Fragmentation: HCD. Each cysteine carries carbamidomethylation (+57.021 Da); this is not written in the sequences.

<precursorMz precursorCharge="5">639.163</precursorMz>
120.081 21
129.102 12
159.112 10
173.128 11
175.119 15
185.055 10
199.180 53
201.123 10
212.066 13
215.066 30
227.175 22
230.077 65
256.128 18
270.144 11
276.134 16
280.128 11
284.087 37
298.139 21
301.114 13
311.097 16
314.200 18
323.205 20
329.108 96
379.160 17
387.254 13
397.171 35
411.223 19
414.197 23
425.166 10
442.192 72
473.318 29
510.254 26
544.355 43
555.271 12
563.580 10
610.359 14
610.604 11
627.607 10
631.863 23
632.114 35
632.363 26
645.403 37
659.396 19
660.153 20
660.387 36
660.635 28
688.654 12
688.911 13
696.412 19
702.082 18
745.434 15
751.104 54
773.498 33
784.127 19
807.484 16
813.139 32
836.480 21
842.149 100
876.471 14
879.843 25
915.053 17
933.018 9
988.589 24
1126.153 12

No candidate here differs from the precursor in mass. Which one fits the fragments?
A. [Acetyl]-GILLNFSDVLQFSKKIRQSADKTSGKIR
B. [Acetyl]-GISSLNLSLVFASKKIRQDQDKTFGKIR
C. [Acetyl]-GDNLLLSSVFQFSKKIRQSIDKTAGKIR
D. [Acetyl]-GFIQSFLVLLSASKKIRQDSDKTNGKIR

The answer is C.

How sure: high, 99%
Fragment assignments: {"immonium F": 120.081, "internal-LS-CO": 173.128, "y1": 175.119, "internal-LL-CO": 199.180, "internal-LS": 201.123, "b2": 215.066, "internal-LL": 227.175, "internal-DN": 230.077, "internal-FQ": 276.134, "a3": 301.114, "b3-H2O": 311.097, "y6-H2O 2+": 314.200, "y6 2+": 323.205, "b3": 329.108, "y7 2+": 387.254, "a4": 414.197, "b4-NH3": 425.166, "b4": 442.192, "y4": 473.318, "y5": 544.355, "b5": 555.271, "y6": 645.403, "y17 3+": 659.396, "y18 3+": 702.082, "y19 3+": 751.104, "y7": 773.498, "y20 3+": 784.127, "y21 3+": 813.139, "y22 3+": 842.149, "y23 3+": 879.843, "y16 2+": 915.053, "y17 2+": 988.589, "y19 2+": 1126.153}